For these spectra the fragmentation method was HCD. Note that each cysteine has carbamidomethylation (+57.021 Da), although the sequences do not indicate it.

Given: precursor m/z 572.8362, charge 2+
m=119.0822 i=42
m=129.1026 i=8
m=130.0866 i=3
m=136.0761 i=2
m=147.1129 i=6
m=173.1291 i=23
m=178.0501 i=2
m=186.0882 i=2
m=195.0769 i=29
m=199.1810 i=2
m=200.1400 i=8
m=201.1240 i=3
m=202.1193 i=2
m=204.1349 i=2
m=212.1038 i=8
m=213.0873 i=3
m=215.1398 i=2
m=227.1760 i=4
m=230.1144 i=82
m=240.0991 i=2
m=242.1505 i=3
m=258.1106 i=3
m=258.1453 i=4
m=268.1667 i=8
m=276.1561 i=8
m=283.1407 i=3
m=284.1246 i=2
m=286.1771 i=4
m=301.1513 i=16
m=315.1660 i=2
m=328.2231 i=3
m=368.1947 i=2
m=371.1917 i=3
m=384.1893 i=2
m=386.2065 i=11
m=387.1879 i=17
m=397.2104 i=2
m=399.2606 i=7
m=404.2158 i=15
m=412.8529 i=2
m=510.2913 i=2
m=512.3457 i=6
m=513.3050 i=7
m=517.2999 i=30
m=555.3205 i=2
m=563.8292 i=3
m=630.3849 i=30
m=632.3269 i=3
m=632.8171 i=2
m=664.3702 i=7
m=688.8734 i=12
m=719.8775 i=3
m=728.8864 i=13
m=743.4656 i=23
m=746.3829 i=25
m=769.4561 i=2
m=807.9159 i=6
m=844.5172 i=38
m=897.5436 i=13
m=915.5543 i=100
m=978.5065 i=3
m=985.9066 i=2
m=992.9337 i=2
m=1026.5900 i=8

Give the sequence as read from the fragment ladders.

The neutral mass is 1143.658 Da for the 2+ precursor at m/z 572.8362.

y series, C-terminal end first, starting from the mass of water plus a proton (19.018):
y1 147.1129: +128.0951 = K
y2 276.1561: +129.0432 = E
y3 404.2158: +128.0597 = Q
y4 517.2999: +113.0841 = L/I
y5 630.3849: +113.0850 = L/I
y6 743.4656: +113.0807 = L/I
y7 844.5172: +101.0516 = T
y8 915.5543: +71.0371 = A
MH+ - last y ion: 229.11 = a gap that could be Q + T

The b series is read from the N-terminus and starts from a proton (1.007):
b2 230.1144: +229.1071 = a gap that could be Q + T
b3 301.1513: +71.0369 = A

These steps get as far as (229.1071 Da)ATLLLQEK, leaving the gaps open. Any L could be I.

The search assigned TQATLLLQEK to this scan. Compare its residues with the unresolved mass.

Gap 229.1071 -> TQ (229.106)
Total: 1143.650 Da calculated, 1143.658 Da from the precursor.

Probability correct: 99%
Labelled peaks: y1-H2O = 129.1026, y1-NH3 = 130.0866, y1 = 147.1129, int LL-CO = 199.1810, a2 = 202.1193, b2-H2O = 212.1038, b2-NH3 = 213.0873, int TL = 215.1398, int LL = 227.1760, b2 = 230.1144, int QE-H2O = 240.0991, int LQ = 242.1505, int QE = 258.1106, y2-H2O = 258.1453, int ATL-H2O = 268.1667, y2 = 276.1561, b3-H2O = 283.1407, b3-NH3 = 284.1246, int ATL = 286.1771, b3 = 301.1513, int TLL = 328.2231, int LQE = 371.1917, b4-H2O = 384.1893, y3-H2O = 386.2065, y3-NH3 = 387.1879, int ATLL = 399.2606, y3 = 404.2158, y9-H2O++ = 513.3050, y4 = 517.2999, precursor-H2O++ = 563.8292, y5 = 630.3849, y6 = 743.4656, y7 = 844.5172, y8-H2O = 897.5436, y8 = 915.5543, y9-NH3 = 1026.5900